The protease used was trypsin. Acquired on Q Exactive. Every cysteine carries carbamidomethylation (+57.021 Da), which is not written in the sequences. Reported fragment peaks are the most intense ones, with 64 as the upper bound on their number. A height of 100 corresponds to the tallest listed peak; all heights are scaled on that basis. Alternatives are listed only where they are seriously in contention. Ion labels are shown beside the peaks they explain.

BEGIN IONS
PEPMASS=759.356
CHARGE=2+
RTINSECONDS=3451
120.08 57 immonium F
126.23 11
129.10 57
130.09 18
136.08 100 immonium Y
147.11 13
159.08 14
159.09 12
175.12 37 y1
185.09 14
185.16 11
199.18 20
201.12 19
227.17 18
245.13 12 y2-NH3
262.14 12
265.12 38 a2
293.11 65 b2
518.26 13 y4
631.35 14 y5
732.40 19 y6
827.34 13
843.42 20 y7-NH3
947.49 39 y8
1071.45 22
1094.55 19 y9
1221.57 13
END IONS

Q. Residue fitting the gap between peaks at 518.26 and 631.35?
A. Difference 113.09, in line with leucine or isoleucine (L/I) (residue mass 113.08).

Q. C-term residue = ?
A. R = arginine.

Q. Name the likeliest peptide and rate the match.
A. YEMFSQTLQQSR
Match confidence: firm, 99%

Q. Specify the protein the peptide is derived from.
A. Vesicle-fusing ATPase (PANT1444_LOCUS8170, A0A7S0HIX5), residues 752 to 763 (shared; other genes: 1).

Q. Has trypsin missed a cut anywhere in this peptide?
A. The peptide contains none.

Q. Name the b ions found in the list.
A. b2.